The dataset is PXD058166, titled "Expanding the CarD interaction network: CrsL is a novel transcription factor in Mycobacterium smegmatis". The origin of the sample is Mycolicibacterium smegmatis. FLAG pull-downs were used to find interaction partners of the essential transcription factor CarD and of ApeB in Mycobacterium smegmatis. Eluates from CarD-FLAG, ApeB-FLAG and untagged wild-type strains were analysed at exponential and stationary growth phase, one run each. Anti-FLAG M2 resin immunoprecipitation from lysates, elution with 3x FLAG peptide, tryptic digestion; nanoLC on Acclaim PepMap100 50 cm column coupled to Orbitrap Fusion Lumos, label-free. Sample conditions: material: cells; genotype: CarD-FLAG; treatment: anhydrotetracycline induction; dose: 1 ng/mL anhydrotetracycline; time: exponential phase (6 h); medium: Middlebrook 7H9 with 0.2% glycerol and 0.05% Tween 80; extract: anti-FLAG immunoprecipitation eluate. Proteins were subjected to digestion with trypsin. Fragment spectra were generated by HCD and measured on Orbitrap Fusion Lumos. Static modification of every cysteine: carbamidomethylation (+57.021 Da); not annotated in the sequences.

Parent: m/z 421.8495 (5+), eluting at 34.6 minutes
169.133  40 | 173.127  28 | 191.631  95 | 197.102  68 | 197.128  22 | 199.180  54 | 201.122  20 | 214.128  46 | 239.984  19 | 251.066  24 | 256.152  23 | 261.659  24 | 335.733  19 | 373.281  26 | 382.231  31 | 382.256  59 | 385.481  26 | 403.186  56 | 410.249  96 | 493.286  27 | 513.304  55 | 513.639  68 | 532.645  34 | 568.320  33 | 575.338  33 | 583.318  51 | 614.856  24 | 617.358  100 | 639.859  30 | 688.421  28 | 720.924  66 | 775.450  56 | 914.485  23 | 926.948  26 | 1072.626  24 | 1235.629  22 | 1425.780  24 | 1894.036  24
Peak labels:
  373.281 y3 +LLK
  575.338 y5 +SD
  688.421 y6 +L
  775.450 y7 +S
  720.924 y13++
  513.304 y14+++ +P
  214.128 b2 +GR
  410.249 b4 +PV
  256.152 b5++ +T
  568.320 b6 +G
  197.102 b2-NH3
  493.286 b5-H2O
  382.256 a4
  513.639 y14+++ isotope
Putative peptide: GRPVTGPGNRPLKSLSDLLK
ID confidence: 0.90
PTMs: none
Calculated mass: 2104.2117 Da
Mass error: -0.3 ppm
Protein match: DNA-directed RNA polymerase subunit beta' (rpoC, A0QS66)
Residues: 388-407
Precursor neutral mass: 2104.211 Da
Order not shown by the fragments: G1-R2, P3-V4, G8-K13, S16-D17, L18-K20